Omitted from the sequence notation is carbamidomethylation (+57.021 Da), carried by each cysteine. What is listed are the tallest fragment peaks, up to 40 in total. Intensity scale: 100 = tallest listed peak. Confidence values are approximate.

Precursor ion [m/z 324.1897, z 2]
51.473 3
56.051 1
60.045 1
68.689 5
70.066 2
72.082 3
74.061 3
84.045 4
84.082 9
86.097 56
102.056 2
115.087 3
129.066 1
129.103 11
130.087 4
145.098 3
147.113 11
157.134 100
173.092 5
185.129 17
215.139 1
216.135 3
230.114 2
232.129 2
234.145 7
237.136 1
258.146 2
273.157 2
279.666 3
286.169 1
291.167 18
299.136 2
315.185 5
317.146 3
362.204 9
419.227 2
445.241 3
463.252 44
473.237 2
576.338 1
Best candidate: AITAGSK
Conf.: 99%
Mods: none
Elemental formula: C27H50N8O10
Calculated mass: 646.3650 Da
Precursor error: -0.2 ppm
Share of listed intensity explained: 90%
Backbone bonds with an ion: 6 of 6
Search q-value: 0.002
From protein: Endonuclease G, mitochondrial (Endog, O08600)
Order taken from the database: none
Peak annotations:
| m/z | ion |
|---|---|
| 157.134 | a2 |
| 86.097 | imm. L/I |
| 463.252 | y5 |
| 291.167 | y3 |
| 185.129 | b2 |
| 129.103 | y1-H2O |
| 147.113 | y1 |
| 84.082 | imm. K-NH3 |
| 362.204 | y4 |
| 234.145 | y2 |
| 173.092 | y4-NH3(2+) |
| 315.185 | precursor-H2O(2+) |
| 130.087 | y1-NH3 |
| 317.146 | int(TAGS) |
| 279.666 | y6-H2O(2+) |
| 74.061 | imm. T |
| 445.241 | y5-H2O |
| 216.135 | y2-H2O |
| 230.114 | int(TAG) |
| 273.157 | y3-H2O |
| 232.129 | y5(2+) |
| 60.045 | imm. S |
| 129.066 | int(AG) |
| 576.338 | y6 |
| 215.139 | int(IT) |

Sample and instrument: Sample source (organism): Mus musculus. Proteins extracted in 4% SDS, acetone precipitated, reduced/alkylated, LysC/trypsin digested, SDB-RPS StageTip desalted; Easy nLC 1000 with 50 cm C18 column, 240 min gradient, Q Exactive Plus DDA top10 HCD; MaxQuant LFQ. Sample details: material: primary hepatocytes; genotype: liver-specific Cluh knockout. For digestion, trypsin was used. For these spectra the fragmentation method was HCD.